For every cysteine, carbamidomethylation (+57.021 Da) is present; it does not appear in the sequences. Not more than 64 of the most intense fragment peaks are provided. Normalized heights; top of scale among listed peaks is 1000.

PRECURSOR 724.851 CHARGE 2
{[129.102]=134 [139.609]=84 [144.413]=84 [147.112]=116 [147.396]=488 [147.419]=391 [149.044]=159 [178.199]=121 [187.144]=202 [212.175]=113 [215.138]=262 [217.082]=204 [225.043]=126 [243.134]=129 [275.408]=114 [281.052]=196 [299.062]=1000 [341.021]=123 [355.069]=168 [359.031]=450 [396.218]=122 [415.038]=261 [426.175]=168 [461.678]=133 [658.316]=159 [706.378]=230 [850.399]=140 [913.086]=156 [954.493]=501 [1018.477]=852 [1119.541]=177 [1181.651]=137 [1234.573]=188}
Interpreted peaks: 147.112 is y1 +K | 850.399 is y7 | 1018.477 is y9 +PA | 1119.541 is y10 +T | 1234.573 is y11 +D | 215.138 is b2 +IT | 129.102 is y1-H2O | 954.493 is y9-CH4SO | 187.144 is a2
Top candidate: ITDTPANIM(+15.99)DVDK
ID confidence: fairly confident, 90%
Other contenders: none
Mods: oxidation on M9
Formula: C60H101N15O24S
Calculated monoisotopic mass: 1447.6865 Da
Explained intensity: 33%
Bond coverage: 5 of 12
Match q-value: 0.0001
From protein: Probable aminopeptidase NPEPL1 isoform X1 (LOC113494458, A0A7E5VJU0)
Protein positions: 229-241
Neutral mass: 1447.687 Da
Stretches of unproven order: I1-T2, P5-A6, N7-D12

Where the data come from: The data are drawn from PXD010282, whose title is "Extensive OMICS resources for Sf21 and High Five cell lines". Species in the dataset: Spodoptera frugiperda and Trichoplusia ni. Cleaved with trypsin. Peaks come from MaxQuant's processed lists, in which most multiply charged fragments are given as 1+.